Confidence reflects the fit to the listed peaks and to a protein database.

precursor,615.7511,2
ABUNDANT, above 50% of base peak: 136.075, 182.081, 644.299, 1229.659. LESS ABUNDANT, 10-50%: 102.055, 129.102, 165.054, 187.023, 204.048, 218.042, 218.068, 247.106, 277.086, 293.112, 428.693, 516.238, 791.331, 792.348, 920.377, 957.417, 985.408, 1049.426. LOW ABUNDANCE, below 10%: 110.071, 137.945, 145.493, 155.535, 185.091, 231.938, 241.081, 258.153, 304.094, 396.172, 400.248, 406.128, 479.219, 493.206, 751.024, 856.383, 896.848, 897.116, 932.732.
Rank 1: RTEEQM(ox)EEY (confidence 99%)
PTMs: oxidation on M6; Molecular formula: C49H75N13O22S; Calculated monoisotopic mass: 1229.4870 Da; Precursor mass error: +0.5 ppm; Matched intensity: 53%; Observed mass: 1229.488 Da; Order not fixed by the main ion series: R1-T2
Fragment annotation:
* 182.081 = y1
* 644.299 = b5
* 136.075 = imm(Y)
* 920.377 = b7
* 293.112 = y2-H2O
* 102.055 = imm(E)
* 791.331 = b6
* 516.238 = b4
* 1049.426 = b8
* 277.086 = int. M(ox)E
* 856.383 = b7-CH4SO
* 396.172 = b6²⁺
* 406.128 = int. M(ox)EE
* 258.153 = b2

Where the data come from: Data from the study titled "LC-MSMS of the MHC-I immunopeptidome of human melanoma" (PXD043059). The specimen is from Homo sapiens. Experimental condition: extract: MHC class I immunoprecipitated peptides. Was there a digestion step? No, the peptides were measured without protease treatment. The peptides were measured on orbitrap.